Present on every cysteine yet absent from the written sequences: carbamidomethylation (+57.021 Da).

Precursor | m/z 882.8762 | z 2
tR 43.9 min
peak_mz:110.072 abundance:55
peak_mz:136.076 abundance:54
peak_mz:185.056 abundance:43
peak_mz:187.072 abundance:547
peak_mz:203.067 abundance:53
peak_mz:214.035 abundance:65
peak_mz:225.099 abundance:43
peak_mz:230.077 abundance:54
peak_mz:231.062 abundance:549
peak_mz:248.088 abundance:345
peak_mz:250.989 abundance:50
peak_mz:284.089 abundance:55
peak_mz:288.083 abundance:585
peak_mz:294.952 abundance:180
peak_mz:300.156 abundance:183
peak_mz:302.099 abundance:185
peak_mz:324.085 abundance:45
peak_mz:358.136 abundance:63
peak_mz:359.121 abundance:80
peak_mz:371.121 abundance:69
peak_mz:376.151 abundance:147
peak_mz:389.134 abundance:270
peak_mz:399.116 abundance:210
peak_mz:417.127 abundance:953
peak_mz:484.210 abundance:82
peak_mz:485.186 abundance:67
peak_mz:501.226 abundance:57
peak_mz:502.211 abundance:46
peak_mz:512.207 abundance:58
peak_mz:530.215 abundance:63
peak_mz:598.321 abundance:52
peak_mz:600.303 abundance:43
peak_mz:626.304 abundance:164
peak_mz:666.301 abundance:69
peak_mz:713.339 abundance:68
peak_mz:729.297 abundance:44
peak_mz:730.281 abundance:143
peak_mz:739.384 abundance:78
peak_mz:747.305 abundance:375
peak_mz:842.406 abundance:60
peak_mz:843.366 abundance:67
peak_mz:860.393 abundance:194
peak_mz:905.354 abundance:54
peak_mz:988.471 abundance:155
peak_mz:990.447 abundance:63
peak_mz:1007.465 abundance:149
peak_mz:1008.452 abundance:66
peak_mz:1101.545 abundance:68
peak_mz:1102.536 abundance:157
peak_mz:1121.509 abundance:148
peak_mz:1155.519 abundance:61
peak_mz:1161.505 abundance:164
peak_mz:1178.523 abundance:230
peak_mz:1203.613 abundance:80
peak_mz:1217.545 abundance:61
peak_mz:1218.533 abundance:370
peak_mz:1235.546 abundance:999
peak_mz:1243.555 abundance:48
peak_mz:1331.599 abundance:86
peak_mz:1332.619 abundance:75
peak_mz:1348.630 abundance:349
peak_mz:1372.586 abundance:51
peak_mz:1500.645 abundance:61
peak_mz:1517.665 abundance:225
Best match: DDGELGGNFLHSFQND
Probability correct: 0.99
Mods: none
Chemical formula: C75H105N21O29
Theoretical neutral mass: 1763.7387 Da
Matched intensity: 82%
Backbone bonds with an ion: 12 of 15
Species: Homo sapiens
Neutral mass: 1763.738 Da
Identified fragments:
imm. H: 110.072
int(GE): 187.072
a_2: 203.067
int(HS): 225.099
y_2-H2O: 230.077
b_2: 231.062
y_2: 248.088
int(DGE-H2O): 284.089
b_3: 288.083
int(GEL): 300.156
int(DGE): 302.099
y_3-H2O: 358.136
y_3-NH3: 359.121
y_3: 376.151
a_4: 389.134
b_4-H2O: 399.116
b_4: 417.127
b_5-H2O: 512.207
b_5: 530.215
y_12-NH3++: 666.301
y_6-H2O: 729.297
y_6-NH3: 730.281
y_6: 747.305
y_7-NH3: 843.366
y_7: 860.393
b_9: 905.354
y_8-NH3: 990.447
y_8: 1007.465
y_9: 1121.509
b_11: 1155.519
y_10-NH3: 1161.505
y_10: 1178.523
y_11-H2O: 1217.545
y_11-NH3: 1218.533
y_11: 1235.546
y_12-NH3: 1331.599
y_12: 1348.630
b_13-NH3: 1372.586
b_14-NH3: 1500.645
b_14: 1517.665

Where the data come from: Material from Homo sapiens was analysed. Fragmented by HCD.